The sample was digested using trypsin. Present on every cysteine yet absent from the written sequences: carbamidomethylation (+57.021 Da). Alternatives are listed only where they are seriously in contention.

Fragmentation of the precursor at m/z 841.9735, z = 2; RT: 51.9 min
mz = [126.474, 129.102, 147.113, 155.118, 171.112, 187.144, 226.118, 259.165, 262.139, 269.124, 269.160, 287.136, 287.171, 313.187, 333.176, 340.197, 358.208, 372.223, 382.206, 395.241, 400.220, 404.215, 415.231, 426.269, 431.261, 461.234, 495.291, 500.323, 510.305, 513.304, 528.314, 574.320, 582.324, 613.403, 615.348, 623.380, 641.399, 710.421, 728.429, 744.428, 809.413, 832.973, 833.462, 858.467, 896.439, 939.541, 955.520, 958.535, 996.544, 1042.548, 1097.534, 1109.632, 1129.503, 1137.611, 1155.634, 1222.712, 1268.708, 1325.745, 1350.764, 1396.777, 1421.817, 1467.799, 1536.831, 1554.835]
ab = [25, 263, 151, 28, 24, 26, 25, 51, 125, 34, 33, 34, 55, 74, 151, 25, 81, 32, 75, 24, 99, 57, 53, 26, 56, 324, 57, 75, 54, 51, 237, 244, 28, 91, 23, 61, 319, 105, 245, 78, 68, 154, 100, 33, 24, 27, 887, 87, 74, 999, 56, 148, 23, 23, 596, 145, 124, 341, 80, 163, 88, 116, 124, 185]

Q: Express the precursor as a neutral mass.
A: From (m/z − 1.00728) × 2 we get 1681.932 Da.

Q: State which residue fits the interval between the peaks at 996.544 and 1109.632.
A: Gap 113.088: leucine or isoleucine (L/I), residue mass 113.084.

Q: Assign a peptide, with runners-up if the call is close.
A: KSAAGLLSPNGLLGAADK (99%)

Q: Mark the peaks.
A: y1-18 = 129.102, y1 = 147.113, GL internal = 171.112, y2 = 262.139, PNG internal = 269.124, b3-18 = 269.160, SAAG internal = 287.136, b3 = 287.171, AAGL internal = 313.187, y3 = 333.176, b4-18 = 340.197, b4 = 358.208, PNGL internal = 382.206, y4 = 404.215, b5 = 415.231, y5 = 461.234, PNGLL internal = 495.291, b6-18 = 510.305, b6 = 528.314, y6 = 574.320, a7 = 613.403, b7-18 = 623.380, b7 = 641.399, b8-18 = 710.421, b8 = 728.429, y8 = 744.428, precursor-18^2+ = 832.973, precursor-17^2+ = 833.462, y9 = 858.467, y10 = 955.520, b11 = 996.544, y11 = 1042.548, b12 = 1109.632, y12-18 = 1137.611, y12 = 1155.634, b13 = 1222.712, y13 = 1268.708, y14 = 1325.745, b15 = 1350.764, y15 = 1396.777, b16 = 1421.817, y16 = 1467.799, b17 = 1536.831, y17 = 1554.835

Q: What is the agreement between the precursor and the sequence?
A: Compared with the calculated m/z (841.9754), the error amounts to -2.3 ppm.

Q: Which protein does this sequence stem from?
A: glutamine--fructose-6-phosphate transaminase (isomerizing) (SMACR_00314, A0A8S9A5X9), residues 235 to 252.